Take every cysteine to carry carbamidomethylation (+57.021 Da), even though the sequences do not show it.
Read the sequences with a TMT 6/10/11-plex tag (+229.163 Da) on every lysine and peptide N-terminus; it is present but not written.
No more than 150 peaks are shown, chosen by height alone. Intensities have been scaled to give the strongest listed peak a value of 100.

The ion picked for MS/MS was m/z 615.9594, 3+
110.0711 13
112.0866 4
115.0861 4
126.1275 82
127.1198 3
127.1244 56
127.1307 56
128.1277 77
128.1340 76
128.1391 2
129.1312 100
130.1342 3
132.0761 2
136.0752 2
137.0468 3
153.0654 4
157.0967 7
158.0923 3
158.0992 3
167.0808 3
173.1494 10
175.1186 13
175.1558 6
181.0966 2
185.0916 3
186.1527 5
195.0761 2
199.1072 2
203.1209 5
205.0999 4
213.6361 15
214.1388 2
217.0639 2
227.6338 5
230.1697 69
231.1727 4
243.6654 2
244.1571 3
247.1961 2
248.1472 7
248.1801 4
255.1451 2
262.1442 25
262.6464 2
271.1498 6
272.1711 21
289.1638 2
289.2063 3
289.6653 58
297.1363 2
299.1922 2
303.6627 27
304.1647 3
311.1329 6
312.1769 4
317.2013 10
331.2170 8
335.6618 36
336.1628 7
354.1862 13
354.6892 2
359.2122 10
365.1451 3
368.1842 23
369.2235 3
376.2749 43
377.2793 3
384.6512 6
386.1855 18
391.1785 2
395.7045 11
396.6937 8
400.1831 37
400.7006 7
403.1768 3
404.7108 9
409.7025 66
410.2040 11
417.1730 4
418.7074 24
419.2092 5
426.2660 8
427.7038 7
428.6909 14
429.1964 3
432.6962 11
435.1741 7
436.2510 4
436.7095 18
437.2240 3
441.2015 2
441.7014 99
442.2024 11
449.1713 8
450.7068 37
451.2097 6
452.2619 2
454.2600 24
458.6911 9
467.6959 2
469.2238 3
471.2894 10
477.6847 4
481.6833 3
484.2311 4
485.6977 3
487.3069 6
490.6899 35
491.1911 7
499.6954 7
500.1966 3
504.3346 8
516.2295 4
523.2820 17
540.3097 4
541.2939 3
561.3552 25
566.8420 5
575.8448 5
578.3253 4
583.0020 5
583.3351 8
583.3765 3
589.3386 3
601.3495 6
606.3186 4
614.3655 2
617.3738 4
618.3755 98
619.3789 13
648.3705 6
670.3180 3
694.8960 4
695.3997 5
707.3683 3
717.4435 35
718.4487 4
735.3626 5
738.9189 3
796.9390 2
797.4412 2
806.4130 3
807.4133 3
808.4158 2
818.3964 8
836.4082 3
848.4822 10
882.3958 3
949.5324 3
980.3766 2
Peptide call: SHS[+79.9663]M[+15.9949]ETMVGGQK - firm
Mods: phosphorylation on S3 and oxidation on M4
Elemental formula: C67[13C]8H127N18[15N]2O27PS2
Calculated mass: 1844.8568 Da
Backbone bonds with an ion: 11 of 11
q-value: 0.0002
Protein match: Rap1 GTPase-activating protein 2 (RAP1GAP2, Q684P5)
Residues the ladder does not order: none
Labelled peaks:
reporter ion: 129.1312
y4: 618.3755
reporter ion: 126.1275
reporter ion: 128.1277
reporter ion: 128.1340
tag ion: 230.1697
reporter ion: 127.1307
reporter ion: 127.1244
y1: 376.2749
b5-H3PO4++: 400.1831
b6-H3PO4++: 450.7068
b4-H3PO4++: 335.6618
b6-H2O++: 490.6899
y5: 717.4435
y3: 561.3552
b3-H3PO4++: 262.1442
b2: 454.2600
b3-H3PO4: 523.2820
immonium H: 110.0711
y4 iso1: 619.3789
b1: 317.2013
y6: 848.4822
a2: 426.2660
y2: 504.3346
b5++: 449.1713
internal VG: 157.0967
b6-H2O++ iso1: 491.1911
b6++: 499.6954
b4-H3PO4++ iso1: 336.1628
y4-NH3: 601.3495
b3++: 311.1329
b4++: 384.6512
b6-H3PO4++ iso1: 451.2097
y2-NH3: 487.3069
b2++: 227.6338
b2-H2O: 436.2510
y5 iso1: 718.4487
tag ion iso1: 231.1727
b7-H3PO4++: 516.2295
reporter ion: 127.1198
y7: 949.5324
y2-NH3++: 244.1571
b4-H3PO4: 670.3180
y1 iso1: 377.2793
a1: 289.2063
reporter ion: 130.1342
b6++ iso1: 500.1966
reporter ion: 128.1391
b3-H3PO4++ iso1: 262.6464
b6-H2O: 980.3766

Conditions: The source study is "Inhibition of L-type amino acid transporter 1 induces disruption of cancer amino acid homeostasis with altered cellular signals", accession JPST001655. This sample is of Homo sapiens origin. The sample: material: biliary tract cancer cells; strain: KKU-100; time: 15 min; extract: Fe(III)-IMAC phosphopeptide enrichment. Digestion enzyme: trypsin. Instrument used: Q Exactive.